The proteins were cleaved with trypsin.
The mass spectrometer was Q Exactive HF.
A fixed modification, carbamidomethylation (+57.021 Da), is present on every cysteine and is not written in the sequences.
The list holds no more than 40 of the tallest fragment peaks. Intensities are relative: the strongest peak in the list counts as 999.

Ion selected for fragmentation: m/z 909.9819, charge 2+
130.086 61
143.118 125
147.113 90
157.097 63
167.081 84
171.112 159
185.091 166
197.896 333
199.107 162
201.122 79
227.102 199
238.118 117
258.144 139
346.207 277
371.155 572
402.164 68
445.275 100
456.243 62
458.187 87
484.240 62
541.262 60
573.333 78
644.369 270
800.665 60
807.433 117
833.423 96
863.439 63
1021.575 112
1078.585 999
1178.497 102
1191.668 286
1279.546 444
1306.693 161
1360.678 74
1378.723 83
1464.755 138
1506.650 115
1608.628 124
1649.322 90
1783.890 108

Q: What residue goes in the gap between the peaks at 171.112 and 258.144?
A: Observed difference: 87.032. Matching residue: serine (S). Residue mass: 87.032.

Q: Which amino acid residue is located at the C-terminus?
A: Lysine (K)

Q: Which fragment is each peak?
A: 147.113 [y1]; 346.207 [y3]; 445.275 [y4]; 573.333 [y5]; 644.369 [y6]; 807.433 [y7]; 1078.585 [y10]; 1191.668 [y11]; 1306.693 [y12]; 1464.755 [y14]; 171.112 [b2]; 258.144 [b3]; 130.086 [y1-NH3]; 143.118 [a2]; 157.097 [internal SP-CO]; 167.081 [internal SP-H2O]; 185.091 [internal SP]; 371.155 [internal PSAD]; 484.240 [internal PSADL]; 541.262 [internal PSADLG]

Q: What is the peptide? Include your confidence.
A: AVSPSADLGITYAQVAQK
Assignment confidence: confident, 99%

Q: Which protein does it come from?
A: LsmAD domain-containing protein (A0A5K4F317), residues 78 to 95.

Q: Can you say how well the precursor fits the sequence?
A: The m/z should be 909.9834 in theory, so the error is -1.7 ppm.

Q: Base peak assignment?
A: m/z 1078.585 is due to y10, that is, the last 10 residues (GITYAQVAQK), charge 1+.